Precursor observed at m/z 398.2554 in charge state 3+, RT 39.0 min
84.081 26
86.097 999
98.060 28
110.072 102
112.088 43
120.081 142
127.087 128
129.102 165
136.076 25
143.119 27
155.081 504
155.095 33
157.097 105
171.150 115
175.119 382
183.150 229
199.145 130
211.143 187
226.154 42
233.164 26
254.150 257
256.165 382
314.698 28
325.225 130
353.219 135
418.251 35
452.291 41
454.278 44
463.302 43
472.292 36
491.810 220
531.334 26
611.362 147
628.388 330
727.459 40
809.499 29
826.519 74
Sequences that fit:
#1 IPGVVVPISRR (confidence 50%)
#2 LPGVVVPISRR (confidence 50%)
Peaks accounted for for the first candidate:
| m/z | ion |
|---|---|
| 175.119 | y1 |
| 418.251 | y3 |
| 531.334 | y4 |
| 628.388 | y5 |
| 314.698 | y5^2+ |
| 727.459 | y6 |
| 826.519 | y7 |
| 463.302 | y8^2+ |
| 491.810 | y9^2+ |
| 211.143 | b2 |
| 611.362 | y5-NH3 |
| 809.499 | y7-NH3 |
| 183.150 | a2 |
| 127.087 | PG-CO internal |
| 129.102 | GV-CO internal |
| 155.081 | PG internal |
| 157.097 | GV internal |
| 171.150 | VV-CO internal |
| 199.145 | VV internal |
| 254.150 | PGV internal |
| 256.165 | GVV internal |
| 353.219 | PGVV internal |
| 454.278 | PISR internal |
| 86.097 | imm. L/I |
| 112.088 | imm. R-NH3 |

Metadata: The material is from Microbacterium sp. Conditions of this sample: strain: HG3. The protease used was trypsin. Data were collected on Q Exactive HF.